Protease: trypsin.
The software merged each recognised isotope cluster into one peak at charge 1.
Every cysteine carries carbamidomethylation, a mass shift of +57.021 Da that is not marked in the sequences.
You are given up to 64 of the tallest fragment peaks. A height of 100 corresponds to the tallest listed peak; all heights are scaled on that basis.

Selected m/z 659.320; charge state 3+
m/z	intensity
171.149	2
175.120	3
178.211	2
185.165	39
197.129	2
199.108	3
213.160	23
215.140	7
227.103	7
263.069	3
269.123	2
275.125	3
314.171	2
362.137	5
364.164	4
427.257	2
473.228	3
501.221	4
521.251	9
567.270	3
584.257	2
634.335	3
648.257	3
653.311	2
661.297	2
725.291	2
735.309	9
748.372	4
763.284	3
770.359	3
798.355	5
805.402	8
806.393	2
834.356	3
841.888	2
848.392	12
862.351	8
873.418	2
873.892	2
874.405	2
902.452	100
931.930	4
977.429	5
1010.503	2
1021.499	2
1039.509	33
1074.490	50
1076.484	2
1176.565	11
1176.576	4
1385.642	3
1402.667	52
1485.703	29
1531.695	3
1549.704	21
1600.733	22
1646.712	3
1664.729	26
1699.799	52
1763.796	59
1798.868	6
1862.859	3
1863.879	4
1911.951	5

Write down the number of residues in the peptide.
18 residues in total.

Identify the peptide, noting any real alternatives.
{"LVVDM[+15.9949]PEHHPGNLGGTMR": "almost certain, 99%"}

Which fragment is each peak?
902.45 = y_9, 1763.80 = y_16, 1699.80 = y_16-CH4SO, 1402.67 = y_13, 185.17 = a_2, 1039.51 = y_10, 1485.70 = y_14-CH4SO, 1664.73 = y_15, 213.16 = b_2, 1600.73 = y_15-CH4SO, 1549.70 = y_14, 1176.57 = y_11, 521.25 = y_5, 805.40 = y_8, 227.10 = int. PE, 1798.87 = y_17-CH4SO, 362.14 = int. VDM[+15.9949], 748.37 = y_7, 501.22 = int. PEHH, 364.16 = int. PEH, 931.93 = y_17^2, 175.12 = y_1, 199.11 = int. PE-CO, 263.07 = int. DM[+15.9949], 634.34 = y_6, 1646.71 = y_15-H2O, 1531.70 = y_14-H2O, 1385.64 = y_13-NH3, 1862.86 = y_17, 275.13 = int. HH, 873.89 = y_16-NH3^2, 427.26 = b_4, 653.31 = y_12^2, 1010.50 = b_9-CH4SO, 314.17 = int. VVD, 1021.50 = y_10-H2O, 269.12 = int. PGN